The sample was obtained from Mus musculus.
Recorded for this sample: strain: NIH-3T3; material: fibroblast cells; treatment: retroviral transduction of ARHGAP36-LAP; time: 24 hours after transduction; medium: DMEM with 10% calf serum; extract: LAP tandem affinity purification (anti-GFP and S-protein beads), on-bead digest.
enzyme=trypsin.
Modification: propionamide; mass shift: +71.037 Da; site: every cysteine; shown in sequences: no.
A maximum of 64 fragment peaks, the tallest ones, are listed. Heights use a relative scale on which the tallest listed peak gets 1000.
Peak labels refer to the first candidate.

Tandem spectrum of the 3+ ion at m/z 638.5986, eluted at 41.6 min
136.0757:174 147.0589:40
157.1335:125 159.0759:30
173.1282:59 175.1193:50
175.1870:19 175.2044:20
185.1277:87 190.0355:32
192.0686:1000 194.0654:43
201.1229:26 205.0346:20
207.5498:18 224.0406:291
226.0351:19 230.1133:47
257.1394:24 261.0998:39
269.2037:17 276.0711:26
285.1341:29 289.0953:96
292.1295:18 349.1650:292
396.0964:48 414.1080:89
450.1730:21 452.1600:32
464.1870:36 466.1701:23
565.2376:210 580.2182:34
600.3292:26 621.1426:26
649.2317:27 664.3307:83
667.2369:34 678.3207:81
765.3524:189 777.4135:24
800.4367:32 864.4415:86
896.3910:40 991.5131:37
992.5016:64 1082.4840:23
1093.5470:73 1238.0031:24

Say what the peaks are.
136.0757  imm(Y)
175.1193  y1
261.0998  a2
289.0953  b2
349.1650  y2
452.1600  b3
464.1870  y3
466.1701  int CYQ
565.2376  y4
580.2182  b4
649.2317  b5-H2O
678.3207  y5
765.3524  y6
896.3910  y7

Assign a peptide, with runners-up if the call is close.
NCYQSYSTMSITDCR (99%)

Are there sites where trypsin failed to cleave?
Missed sites: 0.

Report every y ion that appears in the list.
y1, y2, y3, y4, y5, y6 and y7.